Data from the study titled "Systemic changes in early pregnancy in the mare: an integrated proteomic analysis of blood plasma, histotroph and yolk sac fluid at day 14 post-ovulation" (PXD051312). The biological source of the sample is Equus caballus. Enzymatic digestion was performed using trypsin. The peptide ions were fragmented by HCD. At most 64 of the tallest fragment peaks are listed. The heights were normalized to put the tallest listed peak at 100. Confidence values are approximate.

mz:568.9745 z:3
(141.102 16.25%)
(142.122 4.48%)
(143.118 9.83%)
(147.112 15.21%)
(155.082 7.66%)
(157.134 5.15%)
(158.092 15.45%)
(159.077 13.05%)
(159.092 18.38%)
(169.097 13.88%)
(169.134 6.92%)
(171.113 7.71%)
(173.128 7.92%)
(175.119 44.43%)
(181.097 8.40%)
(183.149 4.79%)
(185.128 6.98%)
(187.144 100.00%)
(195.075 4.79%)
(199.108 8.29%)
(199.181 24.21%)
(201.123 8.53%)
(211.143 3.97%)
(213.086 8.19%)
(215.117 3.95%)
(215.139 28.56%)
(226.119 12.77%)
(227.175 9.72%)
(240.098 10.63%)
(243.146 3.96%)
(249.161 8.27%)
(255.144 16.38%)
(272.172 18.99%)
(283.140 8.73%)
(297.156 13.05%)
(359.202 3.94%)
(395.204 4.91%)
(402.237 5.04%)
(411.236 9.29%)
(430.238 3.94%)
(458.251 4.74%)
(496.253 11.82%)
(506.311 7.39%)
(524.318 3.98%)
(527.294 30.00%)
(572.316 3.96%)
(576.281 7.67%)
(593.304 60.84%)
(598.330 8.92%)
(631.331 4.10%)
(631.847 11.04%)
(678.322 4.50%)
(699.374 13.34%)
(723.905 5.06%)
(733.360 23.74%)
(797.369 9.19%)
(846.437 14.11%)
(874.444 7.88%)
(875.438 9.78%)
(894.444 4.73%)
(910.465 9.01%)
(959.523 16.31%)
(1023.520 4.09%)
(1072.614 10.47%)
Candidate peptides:
  GTPANKLILGM[Oxidation]PTYGR, high
Molecular formula: C75H125N21O22S; Monoisotopic mass: 1703.9029 Da; Bond coverage: 7 of 15; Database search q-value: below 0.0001
Assigned peaks:
  175.119 y1 +R
  395.204 y3 +YG
  496.253 y4 +T
  593.304 y5 +P
  297.156 y5++
  797.369 y7 +GM[Oxidation]
  1023.520 y9 +IL
  159.077 b2 +GT
  158.092 y1-NH3
  215.117 y2-NH3
  576.281 y5-NH3
  733.360 y7-CH4SO
  1072.614 y10-CH4SO
  283.140 internal PAN
  411.236 internal PANK
  524.318 internal PANKL